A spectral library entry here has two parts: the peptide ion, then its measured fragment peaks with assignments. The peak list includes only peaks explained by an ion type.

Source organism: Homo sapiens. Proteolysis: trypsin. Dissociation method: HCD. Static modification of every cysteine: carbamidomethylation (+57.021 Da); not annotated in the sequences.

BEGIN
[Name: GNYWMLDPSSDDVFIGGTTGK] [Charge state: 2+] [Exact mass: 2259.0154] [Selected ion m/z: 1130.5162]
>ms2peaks
- 159.092 | 6 <W immonium>
- 172.072 | 5 <b2>
- 204.134 | 2 <y2>
- 305.179 | 2 <y3>
- 307.141 | 2 <a3>
- 318.129 | 3 <int. WM>
- 322.155 | 3 <int. YW-CO>
- 335.135 | 22 <b3>
- 350.150 | 9 <int. YW>
- 406.231 | 2 <y4>
- 463.250 | 3 <y5>
- 493.220 | 7 <a4>
- 502.180 | 2 <int. PSSDD>
- 504.190 | 3 <b4-NH3>
- 520.273 | 34 <y6>
- 521.208 | 10 <b4>
- 546.239 | 3 <int. WMLD>
- 633.357 | 15 <y7>
- 635.229 | 8 <b5-NH3>
- 652.251 | 13 <b5>
- 748.315 | 11 <b6-NH3>
- 765.344 | 7 <b6>
- 780.425 | 16 <y8>
- 861.405 | 2 <y17-H2O^2>
- 863.344 | 7 <b7-NH3>
- 879.495 | 6 <y9>
- 880.365 | 3 <b7>
- 994.520 | 8 <y10>
- 1109.541 | 5 <y11>
- 1196.576 | 3 <y12>
- 1283.612 | 7 <y13>
- 1284.617 | 7 <y13+i>
- 1362.647 | 9 <y14-H2O>
- 1380.666 | 100 <y14>
- 1477.691 | 2 <y15-H2O>
- 1495.690 | 33 <y15>
- 1608.774 | 19 <y16>
- 1609.771 | 20 <y16+i>
- 1739.819 | 12 <y17>
END
Assignment confidence: secure, 99%